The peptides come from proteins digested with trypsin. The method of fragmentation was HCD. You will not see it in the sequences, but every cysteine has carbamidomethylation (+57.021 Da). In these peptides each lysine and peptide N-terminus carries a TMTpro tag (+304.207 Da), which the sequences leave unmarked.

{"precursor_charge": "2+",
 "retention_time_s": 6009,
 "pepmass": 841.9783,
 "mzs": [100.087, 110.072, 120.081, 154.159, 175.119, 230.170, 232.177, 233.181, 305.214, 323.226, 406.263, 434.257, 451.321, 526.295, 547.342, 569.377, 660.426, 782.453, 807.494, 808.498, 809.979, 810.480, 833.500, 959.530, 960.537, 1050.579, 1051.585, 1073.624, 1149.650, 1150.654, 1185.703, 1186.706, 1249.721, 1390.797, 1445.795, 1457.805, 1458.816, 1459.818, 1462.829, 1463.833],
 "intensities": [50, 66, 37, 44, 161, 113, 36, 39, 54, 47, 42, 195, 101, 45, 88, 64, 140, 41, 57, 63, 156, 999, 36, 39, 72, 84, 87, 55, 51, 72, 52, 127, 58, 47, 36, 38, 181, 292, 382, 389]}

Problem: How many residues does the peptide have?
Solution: It contains 11 residues.

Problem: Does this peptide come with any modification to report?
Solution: Yes. On the peptide: oxidation on M10.

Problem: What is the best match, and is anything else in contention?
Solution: ELLFNEVVIM[+15.9949]R
Conf.: 99%
Also possible: none in contention

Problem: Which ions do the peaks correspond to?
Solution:
m/z 434.257: b1
m/z 175.119: y1
m/z 809.979: precursor-CH4SO++
m/z 660.426: b3
m/z 547.342: b2
m/z 1051.585: b6 isotope
m/z 1050.579: b6
m/z 1150.654: b7 isotope
m/z 569.377: y5-CH4SO
m/z 807.494: b4
m/z 305.214: cleaved tag
m/z 1185.703: y10-CH4SO
m/z 1149.650: b7
m/z 406.263: a1
m/z 959.530: y8-CH4SO
m/z 120.081: imm F

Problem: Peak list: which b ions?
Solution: b1, b2, b3, b4, b6 and b7.